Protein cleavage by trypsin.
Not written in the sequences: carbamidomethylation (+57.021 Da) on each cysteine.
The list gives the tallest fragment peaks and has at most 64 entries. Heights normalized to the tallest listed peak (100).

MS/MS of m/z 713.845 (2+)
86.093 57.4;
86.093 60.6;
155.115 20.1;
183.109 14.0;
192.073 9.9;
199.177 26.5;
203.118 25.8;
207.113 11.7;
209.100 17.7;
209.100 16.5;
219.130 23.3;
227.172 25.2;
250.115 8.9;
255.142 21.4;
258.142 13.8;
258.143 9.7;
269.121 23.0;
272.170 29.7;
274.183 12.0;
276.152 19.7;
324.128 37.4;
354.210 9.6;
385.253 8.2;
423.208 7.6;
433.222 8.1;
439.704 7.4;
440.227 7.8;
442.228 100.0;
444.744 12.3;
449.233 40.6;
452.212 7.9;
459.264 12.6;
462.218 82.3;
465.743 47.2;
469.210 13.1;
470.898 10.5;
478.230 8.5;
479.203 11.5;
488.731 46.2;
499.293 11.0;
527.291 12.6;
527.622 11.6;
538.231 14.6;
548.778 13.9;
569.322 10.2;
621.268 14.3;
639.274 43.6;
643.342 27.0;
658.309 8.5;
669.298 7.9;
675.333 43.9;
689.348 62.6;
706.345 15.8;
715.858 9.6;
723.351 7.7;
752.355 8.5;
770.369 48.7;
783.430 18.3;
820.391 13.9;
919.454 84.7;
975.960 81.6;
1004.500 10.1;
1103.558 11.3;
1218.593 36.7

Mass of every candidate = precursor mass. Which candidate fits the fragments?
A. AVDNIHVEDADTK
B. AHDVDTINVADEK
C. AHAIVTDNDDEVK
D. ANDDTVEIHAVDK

Candidate B: AHDVDTINVADEK.

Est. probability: 0.99
Annotation:
209.100  b2
258.143  y2-H2O
276.152  y2
324.128  b3
462.218  y4
538.231  b5
621.268  b6-H2O
639.274  b6
658.309  y6-NH3
675.333  y6
752.355  b7
1004.500  y9
1103.558  y10
1218.593  y11